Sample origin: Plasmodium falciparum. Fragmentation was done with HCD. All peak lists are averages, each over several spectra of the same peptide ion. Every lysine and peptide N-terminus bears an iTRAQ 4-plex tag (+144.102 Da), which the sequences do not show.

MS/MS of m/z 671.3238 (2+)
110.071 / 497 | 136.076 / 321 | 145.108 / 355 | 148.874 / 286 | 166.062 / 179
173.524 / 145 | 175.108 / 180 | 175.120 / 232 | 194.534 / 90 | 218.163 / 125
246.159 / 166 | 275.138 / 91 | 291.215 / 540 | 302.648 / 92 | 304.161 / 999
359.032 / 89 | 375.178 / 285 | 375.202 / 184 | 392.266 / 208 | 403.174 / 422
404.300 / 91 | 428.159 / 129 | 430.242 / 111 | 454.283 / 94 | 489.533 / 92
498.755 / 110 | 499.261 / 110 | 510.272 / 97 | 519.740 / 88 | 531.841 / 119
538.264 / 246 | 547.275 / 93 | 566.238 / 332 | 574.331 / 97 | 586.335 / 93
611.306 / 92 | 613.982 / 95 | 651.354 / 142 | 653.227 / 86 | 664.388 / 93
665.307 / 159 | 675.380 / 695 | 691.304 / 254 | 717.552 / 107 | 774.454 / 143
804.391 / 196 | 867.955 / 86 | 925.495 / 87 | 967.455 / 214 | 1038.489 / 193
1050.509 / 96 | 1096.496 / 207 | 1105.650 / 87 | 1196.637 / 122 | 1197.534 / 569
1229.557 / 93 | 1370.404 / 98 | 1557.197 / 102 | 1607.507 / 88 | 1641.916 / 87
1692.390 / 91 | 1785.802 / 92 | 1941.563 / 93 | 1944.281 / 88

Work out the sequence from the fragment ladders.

The precursor ion at m/z 671.3238 carries charge 2+, so its neutral mass is 1340.633 Da.

y series read C-terminus first; origin at water plus a proton (19.018):
y1 175.120: +156.102 = R
y2 304.161: +129.041 = E
y? 691.304: +387.143 = residues not identified by this step
y? 804.391: +113.087 = L/I
y? 967.455: +163.064 = Y
y? 1096.496: +129.041 = E
Interval from the last y ion to the full peptide (MH+): 245.14 = T with the terminal +144.10

b ions: N-terminus first, starting mass one proton (1.007):
b1 246.159: +245.152 = T with the terminal +144.10
b2 375.202: +129.043 = E
b3 538.264: +163.062 = Y
b4 651.354: +113.090 = L/I
b? 1038.489: +387.135 = residues not identified by this step
What remains between the final b ion and the whole peptide (MH+, less water)? 285.14 = perhaps E + R, or V + W (order unknown)

Putting the steps together: TEYL(387.135 Da)ER. This is not a full sequence. Read L as L or I.

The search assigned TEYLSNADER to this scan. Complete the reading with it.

The gap of 387.135 is SNAD, calculated 387.139.
Peptide mass: 1340.633 Da (calculated).

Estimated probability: 0.99
Assignments: y1 (175.12), y2 (304.16), y6 (691.30), y7 (804.39), y8 (967.46), y9 (1096.50), b1 (246.16), b2 (375.20), b3 (538.26), b4 (651.35), b8 (1038.49), a1 (218.16), a3 (510.27), Imm-Y (136.08), intact tag (145.11)